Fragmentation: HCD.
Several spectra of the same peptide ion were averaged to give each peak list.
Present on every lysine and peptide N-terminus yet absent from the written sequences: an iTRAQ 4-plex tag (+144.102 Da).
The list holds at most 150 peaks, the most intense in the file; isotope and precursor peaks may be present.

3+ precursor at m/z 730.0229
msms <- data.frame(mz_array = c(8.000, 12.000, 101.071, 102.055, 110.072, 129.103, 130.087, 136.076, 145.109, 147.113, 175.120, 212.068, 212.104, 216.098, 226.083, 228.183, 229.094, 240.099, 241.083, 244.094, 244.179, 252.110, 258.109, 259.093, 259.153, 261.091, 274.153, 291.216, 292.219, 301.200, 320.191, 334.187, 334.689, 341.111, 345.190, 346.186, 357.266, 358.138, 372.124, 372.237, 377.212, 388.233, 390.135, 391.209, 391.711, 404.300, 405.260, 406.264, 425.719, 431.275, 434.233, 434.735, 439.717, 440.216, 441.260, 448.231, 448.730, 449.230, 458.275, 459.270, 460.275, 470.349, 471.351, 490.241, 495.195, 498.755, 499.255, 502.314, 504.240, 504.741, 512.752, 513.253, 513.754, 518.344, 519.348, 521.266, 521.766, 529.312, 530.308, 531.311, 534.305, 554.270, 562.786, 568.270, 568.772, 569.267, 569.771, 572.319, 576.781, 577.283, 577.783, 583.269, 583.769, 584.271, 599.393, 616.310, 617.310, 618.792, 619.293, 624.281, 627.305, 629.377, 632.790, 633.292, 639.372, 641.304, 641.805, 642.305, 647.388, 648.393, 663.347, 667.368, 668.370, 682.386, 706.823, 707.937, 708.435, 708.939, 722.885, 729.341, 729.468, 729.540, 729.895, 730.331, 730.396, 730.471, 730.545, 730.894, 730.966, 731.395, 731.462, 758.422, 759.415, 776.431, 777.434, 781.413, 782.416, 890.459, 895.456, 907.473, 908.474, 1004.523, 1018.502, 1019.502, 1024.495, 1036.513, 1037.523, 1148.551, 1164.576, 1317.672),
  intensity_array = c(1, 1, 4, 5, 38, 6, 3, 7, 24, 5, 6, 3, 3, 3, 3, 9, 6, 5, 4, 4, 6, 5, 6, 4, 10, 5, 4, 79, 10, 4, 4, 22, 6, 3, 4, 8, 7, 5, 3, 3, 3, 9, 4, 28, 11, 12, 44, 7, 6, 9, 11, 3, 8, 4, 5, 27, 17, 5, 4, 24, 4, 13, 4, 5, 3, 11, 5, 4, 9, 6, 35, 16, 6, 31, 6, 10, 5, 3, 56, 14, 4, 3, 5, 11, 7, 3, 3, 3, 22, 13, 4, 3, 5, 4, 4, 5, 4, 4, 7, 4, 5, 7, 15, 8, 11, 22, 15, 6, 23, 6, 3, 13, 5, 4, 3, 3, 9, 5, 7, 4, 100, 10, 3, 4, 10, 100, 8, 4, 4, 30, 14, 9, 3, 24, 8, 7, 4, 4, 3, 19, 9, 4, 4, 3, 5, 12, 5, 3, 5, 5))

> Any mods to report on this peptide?
Modifications to report: none.

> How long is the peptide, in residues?
Its length is 16 residues.

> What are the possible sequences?
NSLAHNNEQEMEELNK
ID confidence: near certain

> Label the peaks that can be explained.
[(291.22, "y1 +K"), (405.26, "y2 +N"), (518.34, "y3 +L"), (647.39, "y4 +E"), (776.43, "y5 +E"), (907.47, "y6 +M"), (1036.51, "y7 +E"), (1164.58, "y8 +Q"), (259.15, "b1 +N"), (346.19, "b2 +S"), (459.27, "b3 +L"), (530.31, "b4 +A"), (667.37, "b5 +H"), (334.19, "b5^2+"), (781.41, "b6 +N"), (391.21, "b6^2+"), (895.46, "b7 +N"), (448.23, "b7^2+"), (1024.50, "b8 +E"), (512.75, "b8^2+"), (576.78, "b9^2+ +Q"), (641.30, "b10^2+ +E"), (706.82, "b11^2+ +M"), (388.23, "y2-NH3"), (629.38, "y4-H2O"), (758.42, "y5-H2O"), (1018.50, "y7-H2O"), (441.26, "b3-H2O"), (439.72, "b7-NH3^2+"), (504.24, "b8-NH3^2+"), (568.27, "b9-NH3^2+"), (632.79, "b10-NH3^2+"), (431.28, "a3"), (502.31, "a4"), (639.37, "a5"), (216.10, "internal NE-CO"), (226.08, "internal NE-H2O"), (229.09, "internal NN"), (240.10, "internal EQ-H2O"), (241.08, "internal EE-H2O"), (244.09, "internal NE"), (252.11, "internal HN"), (258.11, "internal EQ"), (259.09, "internal EE"), (261.09, "internal EM"), (358.14, "internal NNE"), (372.12, "internal EME-H2O"), (390.14, "internal EME"), (495.20, "internal HNNE"), (101.07, "immonium Q"), (102.06, "immonium E"), (110.07, "immonium H"), (145.11, "cleaved tag"), (292.22, "y1 13C"), (334.69, "b5^2+ 13C"), (391.71, "b6^2+ 13C"), (406.26, "y2 13C"), (440.22, "b7-NH3^2+ 13C"), (448.73, "b7^2+ 13C"), (449.23, "b7^2+ 13C2"), (460.28, "b3 13C"), (504.74, "b8-NH3^2+ 13C"), (513.25, "b8^2+ 13C"), (513.75, "b8^2+ 13C2"), (519.35, "y3 13C"), (531.31, "b4 13C"), (568.77, "b9-NH3^2+ 13C"), (569.27, "b9-NH3^2+ 13C2"), (569.77, "b9-NH3^2+ 13C3"), (577.28, "b9^2+ 13C"), (577.78, "b9^2+ 13C2"), (633.29, "b10-NH3^2+ 13C"), (641.81, "b10^2+ 13C"), (642.31, "b10^2+ 13C2"), (648.39, "y4 13C"), (668.37, "b5 13C"), (759.42, "y5-H2O 13C"), (777.43, "y5 13C"), (782.42, "b6 13C"), (908.47, "y6 13C"), (1019.50, "y7-H2O 13C"), (1037.52, "y7 13C")]

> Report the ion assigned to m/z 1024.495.
The ion b8 gives the peak at m/z 1024.495; it corresponds to the first 8 residues (NSLAHNNE), charge 1+.

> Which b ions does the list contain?
b1, b2, b3, b4, b5, b6, b7, b8, b9, b10 and b11.